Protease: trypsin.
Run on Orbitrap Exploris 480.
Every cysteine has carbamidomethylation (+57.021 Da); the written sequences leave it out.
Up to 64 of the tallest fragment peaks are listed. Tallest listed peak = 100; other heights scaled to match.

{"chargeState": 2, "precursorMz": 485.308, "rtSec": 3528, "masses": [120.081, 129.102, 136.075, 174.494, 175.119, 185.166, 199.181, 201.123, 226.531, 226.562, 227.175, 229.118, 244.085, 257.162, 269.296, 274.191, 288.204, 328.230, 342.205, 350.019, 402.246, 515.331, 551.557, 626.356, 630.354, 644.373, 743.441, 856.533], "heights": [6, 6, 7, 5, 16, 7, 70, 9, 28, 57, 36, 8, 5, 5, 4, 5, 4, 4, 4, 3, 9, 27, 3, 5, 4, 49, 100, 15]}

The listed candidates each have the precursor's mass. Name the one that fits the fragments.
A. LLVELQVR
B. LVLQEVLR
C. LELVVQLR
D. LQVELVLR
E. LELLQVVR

Option A. Matched b and y ions by option: 8 for A, 4 for B, 4 for C, 3 for D and 3 for E.

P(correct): 0.99
Ion assignments:
mz,ion
743.441,y6
199.181,a2
644.373,y5
227.175,b2
515.331,y4
175.119,y1
856.533,y7
201.123,internal VE-CO
402.246,y3
229.118,internal VE
257.162,y2-NH3
274.191,y2
342.205,internal LVE